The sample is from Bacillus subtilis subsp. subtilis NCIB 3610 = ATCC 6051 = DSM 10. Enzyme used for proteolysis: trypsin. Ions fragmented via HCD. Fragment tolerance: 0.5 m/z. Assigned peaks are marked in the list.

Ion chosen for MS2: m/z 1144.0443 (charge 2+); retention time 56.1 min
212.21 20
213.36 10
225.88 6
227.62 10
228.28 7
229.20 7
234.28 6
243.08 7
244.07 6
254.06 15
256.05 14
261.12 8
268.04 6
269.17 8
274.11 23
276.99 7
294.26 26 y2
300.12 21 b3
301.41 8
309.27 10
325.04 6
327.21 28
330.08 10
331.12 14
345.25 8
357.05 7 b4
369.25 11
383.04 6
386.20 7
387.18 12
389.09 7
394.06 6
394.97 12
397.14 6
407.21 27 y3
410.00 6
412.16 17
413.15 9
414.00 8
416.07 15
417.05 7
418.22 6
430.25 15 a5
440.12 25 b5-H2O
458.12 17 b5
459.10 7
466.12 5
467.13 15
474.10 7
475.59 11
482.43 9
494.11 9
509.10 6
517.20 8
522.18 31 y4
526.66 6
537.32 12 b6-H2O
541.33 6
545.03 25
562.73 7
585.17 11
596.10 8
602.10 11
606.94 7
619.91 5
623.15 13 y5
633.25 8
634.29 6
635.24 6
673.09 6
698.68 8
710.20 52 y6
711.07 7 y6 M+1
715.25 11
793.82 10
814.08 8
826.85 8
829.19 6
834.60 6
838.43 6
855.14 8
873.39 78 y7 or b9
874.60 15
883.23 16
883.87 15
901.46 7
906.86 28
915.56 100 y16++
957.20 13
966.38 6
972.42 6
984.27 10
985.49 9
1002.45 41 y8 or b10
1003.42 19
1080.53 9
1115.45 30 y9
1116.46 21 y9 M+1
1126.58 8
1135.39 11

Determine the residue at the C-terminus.
It is lysine (K).

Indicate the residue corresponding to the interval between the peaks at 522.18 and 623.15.
The residue mass of threonine (T) is 101.05, which matches the gap of 100.97.

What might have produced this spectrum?
LADGTPNGM(ox)EGLLEYSTDLFK
Reliability: near certain

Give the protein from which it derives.
Dimodular nonribosomal peptide synthase (dhbF, P45745), residues 1440 to 1460.

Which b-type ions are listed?
b3, b4 and b5.

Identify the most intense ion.
The m/z 915.56 peak is y16++, meaning the last 16 residues (PNGMEGLLEYSTDLFK), charge 2+.

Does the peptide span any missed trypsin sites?
No missed cleavages.